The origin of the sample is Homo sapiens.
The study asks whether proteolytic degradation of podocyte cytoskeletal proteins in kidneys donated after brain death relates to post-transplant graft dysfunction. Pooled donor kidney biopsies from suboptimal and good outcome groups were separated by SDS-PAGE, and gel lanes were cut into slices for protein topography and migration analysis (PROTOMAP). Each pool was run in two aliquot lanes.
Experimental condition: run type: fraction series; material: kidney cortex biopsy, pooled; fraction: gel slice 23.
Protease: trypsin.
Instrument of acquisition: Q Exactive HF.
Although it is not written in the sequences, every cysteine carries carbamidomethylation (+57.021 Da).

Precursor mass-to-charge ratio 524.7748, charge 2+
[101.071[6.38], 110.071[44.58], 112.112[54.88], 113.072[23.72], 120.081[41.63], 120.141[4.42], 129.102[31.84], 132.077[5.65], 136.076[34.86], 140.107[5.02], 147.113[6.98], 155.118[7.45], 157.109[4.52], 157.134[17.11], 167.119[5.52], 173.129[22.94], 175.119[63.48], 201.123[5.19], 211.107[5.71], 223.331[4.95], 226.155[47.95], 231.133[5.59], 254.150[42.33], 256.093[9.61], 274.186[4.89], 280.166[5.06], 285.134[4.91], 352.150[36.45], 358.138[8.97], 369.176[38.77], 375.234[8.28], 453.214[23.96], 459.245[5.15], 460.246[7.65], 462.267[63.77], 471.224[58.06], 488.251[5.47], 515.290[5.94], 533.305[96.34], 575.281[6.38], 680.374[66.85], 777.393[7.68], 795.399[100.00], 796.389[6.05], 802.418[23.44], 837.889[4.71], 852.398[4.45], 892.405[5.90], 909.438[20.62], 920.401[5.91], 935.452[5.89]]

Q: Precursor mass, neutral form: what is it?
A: M = (m/z − 1.00728) × 2 = 1047.535 Da.

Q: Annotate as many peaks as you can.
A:
ion	m/z
y1	175.119
y2	274.186
y3	375.234
y4	462.267
y5	533.305
y6	680.374
y7	795.399
y8	909.438
b1	140.107
b2	254.150
b3	369.176
y1-H2O	157.109
y5-H2O	515.290
y7-H2O	777.393
y8-NH3	892.405
b3-NH3	352.150
a1	112.112
a2	226.155
TV-CO internal	173.129
TV internal	201.123
imm(F)	120.081

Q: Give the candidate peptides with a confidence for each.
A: [Delta:H(2)C(2)]-LNDFASTVR
Estimated confidence: 85%
Runners-up: none

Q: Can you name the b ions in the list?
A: b1, b2 and b3.